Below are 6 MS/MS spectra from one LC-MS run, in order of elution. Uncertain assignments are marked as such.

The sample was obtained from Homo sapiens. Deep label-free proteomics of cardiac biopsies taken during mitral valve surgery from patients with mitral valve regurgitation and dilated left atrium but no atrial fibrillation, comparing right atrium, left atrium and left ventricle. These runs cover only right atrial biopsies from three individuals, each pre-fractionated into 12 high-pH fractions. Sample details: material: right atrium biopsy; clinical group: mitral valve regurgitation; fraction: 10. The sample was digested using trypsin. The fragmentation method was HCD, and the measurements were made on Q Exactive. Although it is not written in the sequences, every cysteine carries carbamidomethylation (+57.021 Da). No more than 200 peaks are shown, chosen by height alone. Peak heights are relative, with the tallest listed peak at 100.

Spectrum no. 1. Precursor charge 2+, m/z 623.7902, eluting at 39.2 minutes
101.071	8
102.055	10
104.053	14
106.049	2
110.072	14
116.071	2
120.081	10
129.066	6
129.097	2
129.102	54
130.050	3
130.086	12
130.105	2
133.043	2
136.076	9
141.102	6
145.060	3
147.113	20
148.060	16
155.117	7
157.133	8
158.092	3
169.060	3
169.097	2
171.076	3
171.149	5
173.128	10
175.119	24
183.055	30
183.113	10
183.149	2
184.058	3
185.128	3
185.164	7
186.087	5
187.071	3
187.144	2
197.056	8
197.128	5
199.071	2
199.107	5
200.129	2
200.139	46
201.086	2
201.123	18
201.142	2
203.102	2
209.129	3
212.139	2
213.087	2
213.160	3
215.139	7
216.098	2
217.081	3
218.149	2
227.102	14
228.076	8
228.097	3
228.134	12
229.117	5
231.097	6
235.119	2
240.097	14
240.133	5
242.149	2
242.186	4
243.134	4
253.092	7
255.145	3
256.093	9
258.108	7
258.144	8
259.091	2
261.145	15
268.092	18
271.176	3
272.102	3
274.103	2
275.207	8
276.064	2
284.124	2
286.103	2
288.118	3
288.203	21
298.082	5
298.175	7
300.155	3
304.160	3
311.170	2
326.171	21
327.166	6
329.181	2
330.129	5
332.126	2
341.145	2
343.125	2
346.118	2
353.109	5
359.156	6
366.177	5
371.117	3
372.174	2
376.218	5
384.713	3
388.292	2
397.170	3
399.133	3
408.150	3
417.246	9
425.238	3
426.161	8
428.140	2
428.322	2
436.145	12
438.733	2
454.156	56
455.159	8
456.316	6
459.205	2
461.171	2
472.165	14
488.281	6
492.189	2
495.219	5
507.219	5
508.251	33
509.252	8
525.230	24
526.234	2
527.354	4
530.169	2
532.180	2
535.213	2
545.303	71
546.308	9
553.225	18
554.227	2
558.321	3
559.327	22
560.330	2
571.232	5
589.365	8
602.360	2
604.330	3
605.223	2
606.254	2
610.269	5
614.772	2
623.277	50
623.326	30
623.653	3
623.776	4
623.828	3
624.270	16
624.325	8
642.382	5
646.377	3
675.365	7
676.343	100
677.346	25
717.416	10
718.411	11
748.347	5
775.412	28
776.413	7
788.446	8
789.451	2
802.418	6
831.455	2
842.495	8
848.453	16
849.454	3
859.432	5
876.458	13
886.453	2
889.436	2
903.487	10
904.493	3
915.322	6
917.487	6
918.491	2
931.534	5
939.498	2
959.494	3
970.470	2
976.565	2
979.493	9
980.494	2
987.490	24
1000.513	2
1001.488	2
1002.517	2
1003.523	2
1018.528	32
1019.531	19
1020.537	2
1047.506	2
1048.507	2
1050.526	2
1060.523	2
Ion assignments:
175.119  y1 +R
288.203  y2 +L
417.246  y3 +E
488.281  y4 +A
545.303  y5 +G
676.343  y6 +M
775.412  y7 +V
876.458  y8 +T
438.733  y8^2+
217.081  b2 +ES
371.117  b4 +N[Ammonia-loss]G
472.165  b5 +T
571.232  b6 +V
158.092  y1-NH3
271.176  y2-NH3
859.432  y8-NH3
199.071  b2-H2O
353.109  b4-H2O
454.156  b5-H2O
553.225  b6-H2O
102.055  a1
286.103  a3
343.125  a4
240.097  GAE-H2O internal
240.133  GTV-H2O internal
256.093  N[Ammonia-loss]GT internal
258.108  GAE internal
258.144  GTV internal
104.053  immonium M
455.159  b5-H2O isotope
546.308  y5 isotope
554.227  b6-H2O isotope
677.346  y6 isotope
776.413  y7 isotope
First choice: ESN[Ammonia-loss]GTVMGAELR
Match probability: 70%
Alternatives: none found
Neutral mass: 1245.566 Da

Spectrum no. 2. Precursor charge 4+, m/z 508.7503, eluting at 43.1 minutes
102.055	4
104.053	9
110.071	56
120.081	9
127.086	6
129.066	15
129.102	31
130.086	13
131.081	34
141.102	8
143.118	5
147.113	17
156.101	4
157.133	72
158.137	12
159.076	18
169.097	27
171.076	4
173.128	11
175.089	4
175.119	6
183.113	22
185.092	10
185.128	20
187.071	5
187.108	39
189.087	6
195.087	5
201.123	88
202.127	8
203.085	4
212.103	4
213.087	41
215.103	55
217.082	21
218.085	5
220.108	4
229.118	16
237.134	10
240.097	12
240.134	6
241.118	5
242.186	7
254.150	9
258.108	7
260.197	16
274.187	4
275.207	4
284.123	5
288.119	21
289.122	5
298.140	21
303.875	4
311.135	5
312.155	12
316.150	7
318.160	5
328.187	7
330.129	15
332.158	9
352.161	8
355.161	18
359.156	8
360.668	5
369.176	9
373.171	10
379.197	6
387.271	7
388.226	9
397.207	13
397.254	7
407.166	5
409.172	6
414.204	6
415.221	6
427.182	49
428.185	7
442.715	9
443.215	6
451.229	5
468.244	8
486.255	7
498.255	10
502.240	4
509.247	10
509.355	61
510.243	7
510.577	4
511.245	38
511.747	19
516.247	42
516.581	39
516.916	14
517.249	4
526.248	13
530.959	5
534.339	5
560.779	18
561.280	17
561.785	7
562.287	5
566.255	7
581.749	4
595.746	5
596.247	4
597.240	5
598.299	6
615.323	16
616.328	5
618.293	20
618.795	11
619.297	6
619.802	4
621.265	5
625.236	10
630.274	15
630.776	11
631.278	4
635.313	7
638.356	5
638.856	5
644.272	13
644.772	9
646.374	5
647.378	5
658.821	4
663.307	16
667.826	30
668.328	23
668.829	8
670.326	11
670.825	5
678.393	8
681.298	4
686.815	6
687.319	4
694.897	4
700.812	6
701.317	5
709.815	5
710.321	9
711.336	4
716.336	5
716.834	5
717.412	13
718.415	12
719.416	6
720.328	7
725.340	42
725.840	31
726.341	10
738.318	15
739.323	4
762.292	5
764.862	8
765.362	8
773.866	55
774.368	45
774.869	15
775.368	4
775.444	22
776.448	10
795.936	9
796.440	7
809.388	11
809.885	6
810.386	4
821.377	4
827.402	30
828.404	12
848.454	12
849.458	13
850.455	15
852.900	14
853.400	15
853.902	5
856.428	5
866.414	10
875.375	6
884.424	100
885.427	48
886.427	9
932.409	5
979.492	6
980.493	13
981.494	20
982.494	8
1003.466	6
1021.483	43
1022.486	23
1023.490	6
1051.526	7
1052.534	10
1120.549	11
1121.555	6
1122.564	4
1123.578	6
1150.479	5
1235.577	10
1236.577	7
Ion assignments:
147.113  y1 +K
260.197  y2 +L
397.254  y3 +H
615.323  y4 +W[Dioxidation]
827.402  y6 +PD
414.204  y6^2+
884.424  y7 +G
442.715  y7^2+
1021.483  y8 +H
511.245  y8^2+
1120.549  y9 +V
560.779  y9^2+
1235.577  y10 +D
618.293  y10^2+
667.826  y11^2+ +V
725.340  y12^2+ +D
773.866  y13^2+ +P
516.247  y13^3+
809.388  y14^2+ +A
852.900  y15^2+ +S
215.103  b2 +VD
328.187  b3 +I
415.221  b4 +S
486.255  b5 +A
129.102  y1-H2O
130.086  y1-NH3
242.186  y2-H2O
598.299  y4-NH3
866.414  y7-H2O
1003.466  y8-H2O
502.240  y8-H2O^2+
658.821  y11-H2O^2+
716.336  y12-H2O^2+
764.862  y13-H2O^2+
397.207  b4-H2O
468.244  b5-H2O
187.108  a2
131.081  SA-CO internal
141.102  AP-CO internal
159.076  SA internal
169.097  AP internal
173.128  IS-CO internal
183.113  IS-H2O internal
185.092  PD-CO internal
195.087  HG internal
201.123  IS internal
213.087  PD internal
229.118  DI internal
237.134  VH internal
284.123  APD internal
298.140  DIS-H2O internal
312.155  PDV internal
316.150  DIS internal
330.129  DVD internal
352.161  DVH internal
407.166  HGPD internal
427.182  PDVD internal
451.229  VDVH internal
526.248  PDVDV internal
663.307  PDVDVH internal
681.298  PDW[Dioxidation]HL internal
110.071  immonium H
202.127  IS internal isotope
428.185  PDVD internal isotope
443.215  y7^2+ isotope
511.747  y8^2+ isotope
516.581  y13^3+ isotope
516.916  y13^3+ 2nd isotope
517.249  y13^3+ 3rd isotope
561.280  y9^2+ isotope
561.785  y9^2+ 2nd isotope
562.287  y9^2+ 3rd isotope
616.328  y4 isotope
618.795  y10^2+ isotope
619.297  y10^2+ 2nd isotope
619.802  y10^2+ 3rd isotope
668.328  y11^2+ isotope
668.829  y11^2+ 2nd isotope
716.834  y12-H2O^2+ isotope
725.840  y12^2+ isotope
726.341  y12^2+ 2nd isotope
765.362  y13-H2O^2+ isotope
774.368  y13^2+ isotope
774.869  y13^2+ 2nd isotope
775.368  y13^2+ 3rd isotope
809.885  y14^2+ isotope
810.386  y14^2+ 2nd isotope
828.404  y6 isotope
853.400  y15^2+ isotope
853.902  y15^2+ 2nd isotope
885.427  y7 isotope
886.427  y7 2nd isotope
1022.486  y8 isotope
1023.490  y8 2nd isotope
1121.555  y9 isotope
1122.564  y9 2nd isotope
1236.577  y10 isotope
First choice: VDISAPDVDVHGPDW[Dioxidation]HLK
Match probability: 90%
Alternatives: none found
Protein: Neuroblast differentiation-associated protein AHNAK (AHNAK, Q09666); Residues: 1364-1381; Neutral mass: 2030.972 Da

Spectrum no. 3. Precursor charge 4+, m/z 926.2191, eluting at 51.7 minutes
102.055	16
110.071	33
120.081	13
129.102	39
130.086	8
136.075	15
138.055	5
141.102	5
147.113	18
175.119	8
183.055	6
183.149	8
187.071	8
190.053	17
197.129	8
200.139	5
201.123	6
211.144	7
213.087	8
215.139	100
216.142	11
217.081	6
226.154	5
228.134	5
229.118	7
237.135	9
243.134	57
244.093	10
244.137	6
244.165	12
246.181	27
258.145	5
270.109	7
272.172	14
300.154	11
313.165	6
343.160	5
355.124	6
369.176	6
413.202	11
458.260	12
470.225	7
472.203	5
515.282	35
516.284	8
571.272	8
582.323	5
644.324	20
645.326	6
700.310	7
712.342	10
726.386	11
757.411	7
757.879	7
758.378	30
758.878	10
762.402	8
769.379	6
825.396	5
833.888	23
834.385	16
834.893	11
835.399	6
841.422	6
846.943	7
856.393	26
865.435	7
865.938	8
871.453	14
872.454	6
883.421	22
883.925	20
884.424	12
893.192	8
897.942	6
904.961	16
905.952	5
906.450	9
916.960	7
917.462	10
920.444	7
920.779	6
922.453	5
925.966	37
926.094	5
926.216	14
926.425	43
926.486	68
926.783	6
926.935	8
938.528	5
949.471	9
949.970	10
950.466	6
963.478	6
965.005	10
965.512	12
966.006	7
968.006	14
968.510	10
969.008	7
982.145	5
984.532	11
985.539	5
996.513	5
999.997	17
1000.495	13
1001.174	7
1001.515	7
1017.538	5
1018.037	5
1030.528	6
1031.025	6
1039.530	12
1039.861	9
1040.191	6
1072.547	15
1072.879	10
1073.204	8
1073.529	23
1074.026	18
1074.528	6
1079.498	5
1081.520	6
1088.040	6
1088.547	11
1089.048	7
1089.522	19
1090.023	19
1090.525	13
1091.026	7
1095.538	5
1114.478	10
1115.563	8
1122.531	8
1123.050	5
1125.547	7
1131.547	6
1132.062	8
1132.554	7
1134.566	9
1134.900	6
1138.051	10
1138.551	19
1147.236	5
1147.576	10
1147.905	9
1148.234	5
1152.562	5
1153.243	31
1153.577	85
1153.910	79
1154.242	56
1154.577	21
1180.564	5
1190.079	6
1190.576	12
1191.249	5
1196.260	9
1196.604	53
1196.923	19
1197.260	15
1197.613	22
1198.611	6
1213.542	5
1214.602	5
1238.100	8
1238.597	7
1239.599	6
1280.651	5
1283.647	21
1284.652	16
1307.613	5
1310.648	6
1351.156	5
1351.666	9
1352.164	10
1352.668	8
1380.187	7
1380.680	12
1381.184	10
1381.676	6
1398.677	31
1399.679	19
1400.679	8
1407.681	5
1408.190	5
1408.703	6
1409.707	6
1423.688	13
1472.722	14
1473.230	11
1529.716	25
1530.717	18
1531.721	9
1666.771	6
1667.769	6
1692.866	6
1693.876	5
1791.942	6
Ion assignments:
147.113  y1 +K
246.181  y2 +V
458.260  y4 +PD
515.282  y5 +G
258.145  y5^2+
644.324  y6 +E
757.411  y7 +I
871.453  y8 +N
984.532  y9 +I
1196.604  y11 +PD
1283.647  y12 +S
1398.677  y13 +D
1529.716  y14 +M
1666.771  y15 +H
833.888  y15^2+
883.421  y16^2+ +V
1089.522  y20^2+
1380.187  y26^2+
920.444  y26^3+
1153.243  y33^3+
1196.260  y34^3+ +E
243.134  b2 +LE
300.154  b3 +G
700.310  b7
726.386  b14^2+
968.006  b19^2+
1017.538  b20^2+ +V
1081.520  b31^3+
129.102  y1-H2O
130.086  y1-NH3
1180.564  y22-H2O^2+
215.139  a2
187.071  EG internal
200.139  IN-CO internal
201.123  SL internal
213.087  PD internal
226.154  PK internal
228.134  IN internal
229.118  EV internal
237.135  VH internal
244.093  EGG internal
270.109  GPD internal
343.160  DIN internal
369.176  GPDV internal
413.202  PSLD internal
102.055  immonium E
110.071  immonium H
216.142  a2 isotope
244.137  b2 isotope
516.284  y5 isotope
645.326  y6 isotope
834.385  y15^2+ isotope
834.893  y15^2+ 2nd isotope
835.399  y15^2+ 3rd isotope
872.454  y8 isotope
883.925  y16^2+ isotope
884.424  y16^2+ 2nd isotope
920.779  y26^3+ isotope
968.510  b19^2+ isotope
969.008  b19^2+ 2nd isotope
985.539  y9 isotope
1018.037  b20^2+ isotope
1090.023  y20^2+ isotope
1090.525  y20^2+ 2nd isotope
1091.026  y20^2+ 3rd isotope
1153.577  y33^3+ isotope
1153.910  y33^3+ 2nd isotope
1154.242  y33^3+ 3rd isotope
1197.613  y11 isotope
1198.611  y11 2nd isotope
1284.652  y12 isotope
1380.680  y26^2+ isotope
1381.184  y26^2+ 2nd isotope
1381.676  y26^2+ 3rd isotope
1399.679  y13 isotope
1400.679  y13 2nd isotope
1530.717  y14 isotope
1531.721  y14 2nd isotope
1667.769  y15 isotope
First choice: LEGGEVDLKGPKVEAPSLDVHMDSPDINIEGPDVK selected as M+2
Match probability: 99%
Alternatives: none found
Protein: Neuroblast differentiation-associated protein AHNAK (AHNAK, Q09666); Residues: 4937-4971; Neutral mass: 3700.847 Da (M+2 peak)

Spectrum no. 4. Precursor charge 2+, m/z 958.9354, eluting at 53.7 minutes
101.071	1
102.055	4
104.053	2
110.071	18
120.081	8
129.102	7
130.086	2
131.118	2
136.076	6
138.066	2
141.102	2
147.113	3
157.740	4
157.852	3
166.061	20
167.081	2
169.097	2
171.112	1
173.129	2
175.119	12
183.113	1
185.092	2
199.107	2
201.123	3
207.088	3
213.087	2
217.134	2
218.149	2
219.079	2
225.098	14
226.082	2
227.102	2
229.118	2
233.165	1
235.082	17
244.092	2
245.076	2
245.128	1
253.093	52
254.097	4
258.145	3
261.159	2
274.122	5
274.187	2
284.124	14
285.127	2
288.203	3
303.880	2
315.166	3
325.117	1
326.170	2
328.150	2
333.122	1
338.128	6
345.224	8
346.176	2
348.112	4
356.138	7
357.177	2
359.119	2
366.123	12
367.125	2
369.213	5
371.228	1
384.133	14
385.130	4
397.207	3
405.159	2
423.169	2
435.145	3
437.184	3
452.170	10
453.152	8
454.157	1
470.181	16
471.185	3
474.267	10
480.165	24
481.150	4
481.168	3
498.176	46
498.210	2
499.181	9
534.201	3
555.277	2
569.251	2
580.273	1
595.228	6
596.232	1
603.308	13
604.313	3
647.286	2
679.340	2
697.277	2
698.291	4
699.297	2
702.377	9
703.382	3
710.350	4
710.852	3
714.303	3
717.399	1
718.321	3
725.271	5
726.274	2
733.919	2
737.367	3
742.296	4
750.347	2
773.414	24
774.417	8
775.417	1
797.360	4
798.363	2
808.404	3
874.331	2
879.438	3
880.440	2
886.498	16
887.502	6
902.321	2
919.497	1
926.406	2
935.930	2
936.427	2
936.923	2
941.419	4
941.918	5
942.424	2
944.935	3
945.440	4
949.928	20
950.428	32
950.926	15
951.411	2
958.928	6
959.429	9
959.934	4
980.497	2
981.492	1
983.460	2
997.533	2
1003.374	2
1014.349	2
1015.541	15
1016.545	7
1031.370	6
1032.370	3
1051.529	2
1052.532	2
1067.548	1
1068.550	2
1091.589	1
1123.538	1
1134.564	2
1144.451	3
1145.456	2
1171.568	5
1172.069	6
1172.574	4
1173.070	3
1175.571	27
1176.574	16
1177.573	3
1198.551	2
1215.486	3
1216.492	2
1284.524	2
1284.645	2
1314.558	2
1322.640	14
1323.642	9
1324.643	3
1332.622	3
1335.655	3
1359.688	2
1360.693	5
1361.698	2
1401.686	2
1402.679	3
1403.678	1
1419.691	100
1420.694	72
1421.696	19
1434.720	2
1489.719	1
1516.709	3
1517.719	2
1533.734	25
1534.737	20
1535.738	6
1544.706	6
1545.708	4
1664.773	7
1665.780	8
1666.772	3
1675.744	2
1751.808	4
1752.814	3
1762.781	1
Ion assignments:
175.119  y1 +R
274.187  y2 +V
345.224  y3 +A
474.267  y4 +E
603.308  y5 +E
702.377  y6 +V
773.414  y7 +A
886.498  y8 +I
1015.541  y9 +E
1175.571  y10 +C
1322.640  y11 +F
1419.691  y12 +P
710.350  y12^2+
1533.734  y13 +N
1664.773  y14 +M
1751.808  y15 +S
166.061  b1 +[Formyl]-H
253.093  b2 +S
384.133  b3 +M
498.176  b4 +N
595.228  b5 +P
742.296  b6 +F
902.321  b7 +C
1031.370  b8 +E
1144.451  b9 +I
1215.486  b10 +A
1314.558  b11 +V
997.533  y9-H2O
1401.686  y12-H2O
1516.709  y13-NH3
235.082  b2-H2O
366.123  b3-H2O
480.165  b4-H2O
481.150  b4-NH3
725.271  b6-NH3
1014.349  b8-NH3
138.066  a1
225.098  a2
356.138  a3
470.181  a4
714.303  a6
874.331  a7
1003.374  a8
949.928  prec-H2O^2+
950.428  prec-NH3^2+
958.928  prec^2+
171.112  AV internal
201.123  VE-CO internal
217.134  PF-CO internal
219.079  SM internal
229.118  VE internal
245.128  PF internal
333.122  SMN internal
405.159  PFC internal
534.201  PFCE internal
647.286  PFCEI internal
718.321  PFCEIA internal
102.055  immonium E
104.053  immonium M
110.071  immonium H
120.081  immonium F
254.097  b2 isotope
367.125  b3-H2O isotope
471.185  a4 isotope
481.168  b4-H2O isotope
499.181  b4 isotope
596.232  b5 isotope
604.313  y5 isotope
703.382  y6 isotope
710.852  y12^2+ isotope
726.274  b6-NH3 isotope
774.417  y7 isotope
775.417  y7 2nd isotope
887.502  y8 isotope
950.926  prec-NH3^2+ isotope
959.429  prec^2+ isotope
959.934  prec^2+ 2nd isotope
1016.545  y9 isotope
1032.370  b8 isotope
1145.456  b9 isotope
1176.574  y10 isotope
1177.573  y10 2nd isotope
1216.492  b10 isotope
1323.642  y11 isotope
1324.643  y11 2nd isotope
1402.679  y12-H2O isotope
1403.678  y12-H2O 2nd isotope
1420.694  y12 isotope
1421.696  y12 2nd isotope
1517.719  y13-NH3 isotope
1534.737  y13 isotope
1535.738  y13 2nd isotope
1665.780  y14 isotope
1666.772  y14 2nd isotope
1752.814  y15 isotope
First choice: [Formyl]-HSMNPFCEIAVEEAVR
Match probability: 90%
Alternatives: none found
Protein: Electron transfer flavoprotein subunit beta (ETFB, P38117); Residues: 36-51; Neutral mass: 1915.856 Da

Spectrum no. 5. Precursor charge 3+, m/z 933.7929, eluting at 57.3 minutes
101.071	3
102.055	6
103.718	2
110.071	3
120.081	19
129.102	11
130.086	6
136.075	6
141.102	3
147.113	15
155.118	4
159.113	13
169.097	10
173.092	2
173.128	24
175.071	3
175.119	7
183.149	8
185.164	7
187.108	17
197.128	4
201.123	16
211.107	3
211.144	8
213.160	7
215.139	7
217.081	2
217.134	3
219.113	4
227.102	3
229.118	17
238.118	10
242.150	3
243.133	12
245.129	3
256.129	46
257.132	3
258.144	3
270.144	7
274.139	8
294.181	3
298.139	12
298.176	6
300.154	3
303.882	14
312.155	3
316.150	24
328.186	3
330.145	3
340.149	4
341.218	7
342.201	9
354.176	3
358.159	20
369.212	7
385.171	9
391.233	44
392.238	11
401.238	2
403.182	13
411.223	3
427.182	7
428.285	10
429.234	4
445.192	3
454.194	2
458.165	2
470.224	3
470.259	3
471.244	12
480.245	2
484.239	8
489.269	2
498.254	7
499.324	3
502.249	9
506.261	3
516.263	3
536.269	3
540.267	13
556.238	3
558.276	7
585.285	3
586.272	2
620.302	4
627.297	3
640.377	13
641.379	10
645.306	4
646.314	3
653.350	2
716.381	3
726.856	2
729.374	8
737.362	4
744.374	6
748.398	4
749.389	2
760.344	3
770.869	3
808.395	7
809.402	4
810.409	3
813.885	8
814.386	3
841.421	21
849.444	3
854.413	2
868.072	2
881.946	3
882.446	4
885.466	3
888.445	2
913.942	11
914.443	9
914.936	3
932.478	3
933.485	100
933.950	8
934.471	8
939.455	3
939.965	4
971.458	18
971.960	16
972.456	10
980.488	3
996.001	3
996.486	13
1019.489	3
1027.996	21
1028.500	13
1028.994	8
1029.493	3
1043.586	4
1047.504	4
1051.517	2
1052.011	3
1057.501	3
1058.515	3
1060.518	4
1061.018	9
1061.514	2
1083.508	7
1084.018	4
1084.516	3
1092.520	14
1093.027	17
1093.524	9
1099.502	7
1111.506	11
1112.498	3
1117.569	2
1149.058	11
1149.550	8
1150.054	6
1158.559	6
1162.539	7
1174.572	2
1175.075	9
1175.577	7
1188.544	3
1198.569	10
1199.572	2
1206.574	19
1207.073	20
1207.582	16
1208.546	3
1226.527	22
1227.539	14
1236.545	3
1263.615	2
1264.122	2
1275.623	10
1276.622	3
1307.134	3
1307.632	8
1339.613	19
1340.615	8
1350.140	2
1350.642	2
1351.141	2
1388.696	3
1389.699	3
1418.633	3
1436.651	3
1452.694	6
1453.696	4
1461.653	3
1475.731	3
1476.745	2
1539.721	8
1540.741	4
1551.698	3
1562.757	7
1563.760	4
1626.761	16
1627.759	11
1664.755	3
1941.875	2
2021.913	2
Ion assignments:
147.113  y1 +K
294.181  y2 +F
391.233  y3 +P
506.261  y4 +D
620.302  y5 +N
748.398  y6 +K
849.444  y7 +T
996.486  y8 +M[Oxidation]
1111.506  y9 +D
1226.527  y10 +D
1339.613  y11 +L
1452.694  y12 +L
726.856  y12^2+
1539.721  y13 +S
1626.761  y14 +S
813.885  y14^2+
913.942  y16^2+ +SL
971.458  y17^2+ +D
1027.996  y18^2+ +I
1092.520  y19^2+ +E
1149.058  y20^2+ +L
1206.574  y21^2+ +D
1350.140  y24^2+ +SSI
187.108  b2 +VS
274.139  b3 +S
502.249  b5 +ID
744.374  b7 +LE
129.102  y1-H2O
130.086  y1-NH3
932.478  y8-CH4SO
1047.504  y9-CH4SO
1162.539  y10-CH4SO
1275.623  y11-CH4SO
1388.696  y12-CH4SO
1475.731  y13-CH4SO
1562.757  y14-CH4SO
881.946  y16-CH4SO^2+
939.455  y17-CH4SO^2+
996.001  y18-CH4SO^2+
1019.489  y18-NH3^2+
1060.518  y19-CH4SO^2+
1083.508  y19-H2O^2+
1174.572  y21-CH4SO^2+
169.097  b2-H2O
256.129  b3-H2O
369.212  b4-H2O
484.239  b5-H2O
159.113  a2
716.381  a7
173.128  SI-CO internal
175.071  SS internal
201.123  SI internal
215.139  LE-CO internal
217.134  PF-CO internal
229.118  ID internal
243.133  LE internal
245.129  PF internal
298.139  SID-H2O internal
316.150  SID internal
340.149  DLE-H2O internal
342.201  IDL internal
358.159  DLE internal
401.238  LSSL internal
403.182  SSID internal
429.234  SIDL internal
445.192  EIDS internal
471.244  IDLE internal
102.055  immonium E
120.081  immonium F
257.132  b3-H2O isotope
392.238  y3 isotope
814.386  y14^2+ isotope
882.446  y16-CH4SO^2+ isotope
914.443  y16^2+ isotope
933.485  y8-CH4SO isotope
939.965  y17-CH4SO^2+ isotope
971.960  y17^2+ isotope
972.456  y17^2+ 2nd isotope
1028.500  y18^2+ isotope
1028.994  y18^2+ 2nd isotope
1029.493  y18^2+ 3rd isotope
1061.018  y19-CH4SO^2+ isotope
1061.514  y19-CH4SO^2+ 2nd isotope
1084.018  y19-H2O^2+ isotope
1084.516  y19-H2O^2+ 2nd isotope
1093.027  y19^2+ isotope
1093.524  y19^2+ 2nd isotope
1149.550  y20^2+ isotope
1150.054  y20^2+ 2nd isotope
1175.075  y21-CH4SO^2+ isotope
1175.577  y21-CH4SO^2+ 2nd isotope
1207.073  y21^2+ isotope
1207.582  y21^2+ 2nd isotope
1227.539  y10 isotope
1276.622  y11-CH4SO isotope
1340.615  y11 isotope
1350.642  y24^2+ isotope
1351.141  y24^2+ 2nd isotope
1389.699  y12-CH4SO isotope
1453.696  y12 isotope
1476.745  y13-CH4SO isotope
1563.760  y14-CH4SO isotope
1627.759  y14 isotope
First choice: VSSIDLEIDSLSSLLDDM[Oxidation]TKNDPFK selected as M+1
Match probability: 99%
Alternatives: none found
Protein: Zyxin (ZYX, Q15942); Residues: 141-165; Neutral mass: 2798.357 Da (M+1 peak)

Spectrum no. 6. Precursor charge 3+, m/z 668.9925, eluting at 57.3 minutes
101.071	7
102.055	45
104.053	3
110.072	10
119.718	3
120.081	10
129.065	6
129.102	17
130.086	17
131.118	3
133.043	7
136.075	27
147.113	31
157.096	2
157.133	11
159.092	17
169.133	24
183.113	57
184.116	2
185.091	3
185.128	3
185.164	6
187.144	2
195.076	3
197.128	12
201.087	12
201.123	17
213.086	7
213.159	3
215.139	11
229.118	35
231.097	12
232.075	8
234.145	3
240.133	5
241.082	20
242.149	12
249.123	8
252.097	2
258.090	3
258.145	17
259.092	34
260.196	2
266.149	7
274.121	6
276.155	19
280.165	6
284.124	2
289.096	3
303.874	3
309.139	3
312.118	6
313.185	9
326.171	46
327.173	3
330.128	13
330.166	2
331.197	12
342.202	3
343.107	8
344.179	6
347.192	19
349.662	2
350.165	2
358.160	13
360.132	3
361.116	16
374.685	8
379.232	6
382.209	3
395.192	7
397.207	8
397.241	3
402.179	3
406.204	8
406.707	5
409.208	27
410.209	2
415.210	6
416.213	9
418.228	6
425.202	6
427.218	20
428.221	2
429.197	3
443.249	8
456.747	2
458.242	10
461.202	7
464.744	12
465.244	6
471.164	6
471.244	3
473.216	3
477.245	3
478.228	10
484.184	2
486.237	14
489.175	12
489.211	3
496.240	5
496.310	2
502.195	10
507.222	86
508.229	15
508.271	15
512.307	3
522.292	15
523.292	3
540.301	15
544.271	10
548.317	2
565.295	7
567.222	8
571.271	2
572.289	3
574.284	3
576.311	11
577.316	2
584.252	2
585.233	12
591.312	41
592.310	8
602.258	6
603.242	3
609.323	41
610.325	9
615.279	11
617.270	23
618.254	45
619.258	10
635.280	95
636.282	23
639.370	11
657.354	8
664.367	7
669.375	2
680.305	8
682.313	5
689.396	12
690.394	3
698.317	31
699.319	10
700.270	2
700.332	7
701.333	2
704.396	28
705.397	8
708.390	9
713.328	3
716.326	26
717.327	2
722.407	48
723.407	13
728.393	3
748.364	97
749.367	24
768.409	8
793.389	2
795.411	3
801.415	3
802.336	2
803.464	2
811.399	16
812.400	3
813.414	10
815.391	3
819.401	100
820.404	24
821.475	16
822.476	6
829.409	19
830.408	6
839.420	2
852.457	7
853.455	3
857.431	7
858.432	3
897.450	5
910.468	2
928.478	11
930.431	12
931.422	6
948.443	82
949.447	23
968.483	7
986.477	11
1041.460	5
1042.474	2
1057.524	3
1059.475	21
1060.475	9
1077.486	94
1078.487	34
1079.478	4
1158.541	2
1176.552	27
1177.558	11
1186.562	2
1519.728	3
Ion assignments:
147.113  y1 +K
276.155  y2 +E
347.192  y3 +A
507.222  y4 +C
635.280  y5 +Q
748.364  y6 +I
374.685  y6^2+
819.401  y7 +A
948.443  y8 +E
1077.486  y9 +E
1176.552  y10 +V
1519.728  y13 +ETL
274.121  b2 +IC
486.237  b4 +P[Oxidation]V
615.279  b5 +E
716.326  b6 +T
829.409  b7 +L
928.478  b8 +V
1057.524  b9 +E
1186.562  b10 +E
129.102  y1-H2O
130.086  y1-NH3
258.145  y2-H2O
330.166  y3-NH3
489.211  y4-H2O
617.270  y5-H2O
618.254  y5-NH3
309.139  y5-H2O^2+
930.431  y8-H2O
931.422  y8-NH3
1059.475  y9-H2O
1158.541  y10-H2O
698.317  b6-H2O
811.399  b7-H2O
910.468  b8-H2O
458.242  a4
801.415  a7
157.133  AI-CO internal
185.128  AI internal
185.164  LV-CO internal
187.144  TL-CO internal
197.128  TL-H2O internal
201.087  EA internal
201.123  VE-CO internal
213.086  ET-H2O internal
213.159  LV internal
215.139  TL internal
229.118  VE internal
231.097  ET internal
232.075  CA internal
241.082  EE-H2O internal
242.149  IQ internal
259.092  EE internal
289.096  QC internal
312.118  EEA-H2O internal
313.185  AIQ internal
326.171  ETL-H2O internal
330.128  EEA internal
342.202  LVE internal
343.107  CAE-H2O internal
344.179  ETL internal
358.160  VEE internal
360.132  QCA internal
361.116  CAE internal
402.179  IQC internal
429.197  VEEA internal
443.249  VETL internal
471.244  LVEE internal
473.216  AIQC internal
489.175  QCAE internal
502.195  CP[Oxidation]VE internal
101.071  immonium Q
102.055  immonium E
133.043  immonium C(cam)
327.173  ETL-H2O internal isotope
508.229  y4 isotope
619.258  y5-NH3 isotope
636.282  y5 isotope
699.319  b6-H2O isotope
717.327  b6 isotope
749.367  y6 isotope
812.400  b7-H2O isotope
820.404  y7 isotope
830.408  b7 isotope
949.447  y8 isotope
1060.475  y9-H2O isotope
1078.487  y9 isotope
1177.558  y10 isotope
First choice: ICP[Oxidation]VETLVEEAIQCAEK
Match probability: 75%
Alternatives: none found
Neutral mass: 2003.956 Da